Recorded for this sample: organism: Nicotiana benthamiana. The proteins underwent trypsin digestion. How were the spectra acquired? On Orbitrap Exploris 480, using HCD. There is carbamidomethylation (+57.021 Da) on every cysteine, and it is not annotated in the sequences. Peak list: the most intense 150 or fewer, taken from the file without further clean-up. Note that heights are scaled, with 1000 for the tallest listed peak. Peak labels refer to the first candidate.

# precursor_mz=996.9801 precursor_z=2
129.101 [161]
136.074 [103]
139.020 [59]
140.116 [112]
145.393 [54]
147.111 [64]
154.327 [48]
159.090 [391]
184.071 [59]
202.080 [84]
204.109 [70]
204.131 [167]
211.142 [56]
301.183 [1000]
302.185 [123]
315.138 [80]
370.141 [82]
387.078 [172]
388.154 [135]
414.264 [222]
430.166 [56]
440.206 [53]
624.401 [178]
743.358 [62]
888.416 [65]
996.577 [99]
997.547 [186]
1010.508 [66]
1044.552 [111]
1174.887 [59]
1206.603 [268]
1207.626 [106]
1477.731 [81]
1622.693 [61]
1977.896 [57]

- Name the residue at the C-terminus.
  K, that is, lysine.

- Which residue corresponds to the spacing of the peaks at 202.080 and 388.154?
  The observed gap, 186.074, agrees with the residue mass of tryptophan (W), 186.079.

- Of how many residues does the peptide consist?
  18 residues in total.

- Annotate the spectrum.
  y1 = 147.111, y2 = 204.131, y3 = 301.183, y4 = 414.264, y6 = 624.401, y11 = 1206.603, y14 = 1477.731, b2 = 202.080, b3 = 388.154, y1-H2O = 129.101, b2-H2O = 184.071, b3-H2O = 370.141, internal PI = 211.142, internal WQD = 430.166, imm. Y = 136.074, imm. W = 159.090, y3 13C = 302.185

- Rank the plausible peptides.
    NSWQDGVYGTTCPILPGK (confidence 0.99)

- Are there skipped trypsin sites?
  No, none.